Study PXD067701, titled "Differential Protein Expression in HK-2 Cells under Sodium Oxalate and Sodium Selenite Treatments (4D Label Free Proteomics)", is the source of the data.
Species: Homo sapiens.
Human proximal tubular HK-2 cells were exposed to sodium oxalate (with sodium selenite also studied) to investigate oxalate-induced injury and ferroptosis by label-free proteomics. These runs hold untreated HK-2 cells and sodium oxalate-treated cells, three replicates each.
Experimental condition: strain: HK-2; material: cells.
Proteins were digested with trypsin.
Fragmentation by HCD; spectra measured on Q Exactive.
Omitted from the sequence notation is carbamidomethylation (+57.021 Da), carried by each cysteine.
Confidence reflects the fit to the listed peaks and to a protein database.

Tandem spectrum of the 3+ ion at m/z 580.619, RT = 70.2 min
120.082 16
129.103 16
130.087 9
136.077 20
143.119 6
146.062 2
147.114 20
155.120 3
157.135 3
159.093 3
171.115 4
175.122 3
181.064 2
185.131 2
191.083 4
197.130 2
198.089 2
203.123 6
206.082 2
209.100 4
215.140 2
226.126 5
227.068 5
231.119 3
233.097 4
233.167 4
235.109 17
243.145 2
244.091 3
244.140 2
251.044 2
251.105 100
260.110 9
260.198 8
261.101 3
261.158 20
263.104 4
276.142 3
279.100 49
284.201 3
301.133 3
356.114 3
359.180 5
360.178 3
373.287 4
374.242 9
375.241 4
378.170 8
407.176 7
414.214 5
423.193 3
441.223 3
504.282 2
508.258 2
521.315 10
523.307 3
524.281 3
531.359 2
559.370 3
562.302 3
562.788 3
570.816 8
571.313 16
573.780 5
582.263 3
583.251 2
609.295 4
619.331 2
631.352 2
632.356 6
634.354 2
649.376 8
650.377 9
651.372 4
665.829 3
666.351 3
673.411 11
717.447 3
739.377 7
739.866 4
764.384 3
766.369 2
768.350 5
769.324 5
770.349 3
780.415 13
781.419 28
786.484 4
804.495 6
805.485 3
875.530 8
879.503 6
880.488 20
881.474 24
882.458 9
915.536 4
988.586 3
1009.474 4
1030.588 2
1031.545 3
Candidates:
  DFFLAHKDEEWFR - tentative, 60%
Measured neutral mass: 1738.835 Da
Ions assigned:
imm F	120.082
imm W	159.093
y1	175.122
a2	235.109
b2	263.104
y3	508.258
y8(2+)	573.780
y9(2+)	609.295
y10(2+)	665.829
y11(2+)	739.377
y5	766.369
y7	1009.474